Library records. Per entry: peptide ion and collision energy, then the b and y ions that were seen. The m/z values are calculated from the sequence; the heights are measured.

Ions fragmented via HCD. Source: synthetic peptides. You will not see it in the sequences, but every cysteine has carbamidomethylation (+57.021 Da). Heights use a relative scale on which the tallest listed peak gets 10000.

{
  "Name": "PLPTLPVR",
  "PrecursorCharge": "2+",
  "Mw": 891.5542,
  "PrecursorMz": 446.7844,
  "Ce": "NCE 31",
  "m_z": [175.119, 211.144, 341.716, 371.240, 398.258, 484.324, 585.372, 682.425, 795.509],
  "relInt": [300, 1500, 3899, 1100, 200, 1200, 1500, 10000, 300],
  "annotation": ["y1", "b2", "y6(2+)", "y3", "y7(2+)", "y4", "y5", "y6", "y7"]
}

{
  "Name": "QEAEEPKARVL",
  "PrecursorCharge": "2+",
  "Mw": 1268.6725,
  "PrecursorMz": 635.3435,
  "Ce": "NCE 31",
  "m_z": [258.108, 329.146, 342.232, 387.271, 458.188, 458.309, 506.793, 569.796, 586.404, 587.231, 683.456, 812.499, 941.541, 1012.579, 1141.621],
  "relInt": [1899, 600, 900, 600, 500, 1400, 2300, 1200, 800, 500, 10000, 2300, 2600, 4700, 600],
  "annotation": ["b2", "b3", "y6(2+)", "y3", "b4", "y4", "y9(2+)", "b10(2+)", "y5", "b5", "y6", "y7", "y8", "y9", "y10"]
}

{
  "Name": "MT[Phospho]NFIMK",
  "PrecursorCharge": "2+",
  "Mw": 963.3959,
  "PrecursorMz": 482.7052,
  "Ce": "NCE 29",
  "m_z": [147.113, 278.153, 391.237, 538.306, 574.173, 652.349],
  "relInt": [8599, 10000, 4399, 3899, 1600, 7798],
  "annotation": ["y1", "y2", "y3", "y4", "b4", "y5"]
}

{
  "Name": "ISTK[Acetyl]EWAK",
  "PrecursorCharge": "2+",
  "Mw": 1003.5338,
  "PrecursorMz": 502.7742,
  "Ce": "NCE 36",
  "m_z": [147.113, 201.123, 218.150, 352.192, 402.716, 404.229, 533.272, 703.377, 804.425, 891.457],
  "relInt": [2400, 2300, 2600, 300, 700, 6401, 4099, 3799, 4500, 10000],
  "annotation": ["y1", "b2", "y2", "y5(2+)", "y6(2+)", "y3", "y4", "y5", "y6", "y7"]
}

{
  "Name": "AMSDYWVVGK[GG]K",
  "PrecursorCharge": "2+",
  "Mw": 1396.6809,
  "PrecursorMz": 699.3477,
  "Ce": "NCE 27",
  "m_z": [147.113, 203.085, 389.251, 405.144, 446.272, 545.341, 568.207, 598.309, 644.409, 663.829, 754.286, 830.488, 853.355, 993.552, 1108.579, 1195.611, 1251.583],
  "relInt": [3301, 4099, 1700, 2500, 8999, 9302, 1899, 4299, 8501, 1700, 1600, 9502, 2000, 3501, 3401, 10000, 1200],
  "annotation": ["y1", "b2", "y2", "b4", "y3", "y4", "b5", "y9(2+)", "y5", "y10(2+)", "b6", "y6", "b7", "y7", "y8", "y9", "b10"]
}

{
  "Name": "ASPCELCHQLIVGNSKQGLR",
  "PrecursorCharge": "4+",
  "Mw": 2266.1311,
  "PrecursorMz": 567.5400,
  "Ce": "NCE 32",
  "m_z": [159.076, 175.119, 301.193, 344.709, 345.224, 401.730, 430.241, 473.283, 479.775, 483.948, 536.317, 537.291, 574.986, 592.859, 601.378, 618.000, 656.888, 671.344, 688.410, 698.347, 703.695, 725.418, 802.453, 805.433, 859.474, 861.975, 926.497, 958.543, 1006.512, 1071.627, 1184.711],
  "relInt": [6450, 2258, 645, 323, 3225, 645, 3547, 8711, 5483, 2258, 3547, 645, 1290, 5806, 1613, 2903, 3225, 6450, 1613, 1936, 10000, 1936, 2258, 2258, 8711, 1613, 1936, 8066, 2258, 2581, 1290],
  "annotation": ["b2", "y1", "y5(2+)", "y6(2+)", "y3", "y7(2+)", "y8(2+)", "y4", "y9(2+)", "y13(3+)", "y10(2+)", "y14(3+)", "y15(3+)", "y11(2+)", "y5", "y16(3+)", "y12(2+)", "y17(3+)", "y6", "b19(3+)", "y18(3+)", "y13(2+)", "y7", "y14(2+)", "y8", "y15(2+)", "y16(2+)", "y9", "y17(2+)", "y10", "y11"]
}

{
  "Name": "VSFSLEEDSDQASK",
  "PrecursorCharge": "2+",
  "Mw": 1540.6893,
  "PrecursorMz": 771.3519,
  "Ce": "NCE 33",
  "m_z": [147.113, 187.108, 234.145, 305.182, 334.176, 421.208, 433.241, 534.292, 548.267, 561.251, 635.299, 663.335, 678.302, 750.326, 879.369, 1008.412, 1121.496, 1208.528, 1355.596, 1442.628],
  "relInt": [900, 3301, 2100, 2200, 900, 1300, 3201, 300, 1400, 200, 4199, 200, 200, 4600, 7100, 10000, 4199, 5200, 1000, 600],
  "annotation": ["y1", "b2", "y2", "y3", "b3", "b4", "y4", "b5", "y5", "y10(2+)", "y6", "b6", "y12(2+)", "y7", "y8", "y9", "y10", "y11", "y12", "y13"]
}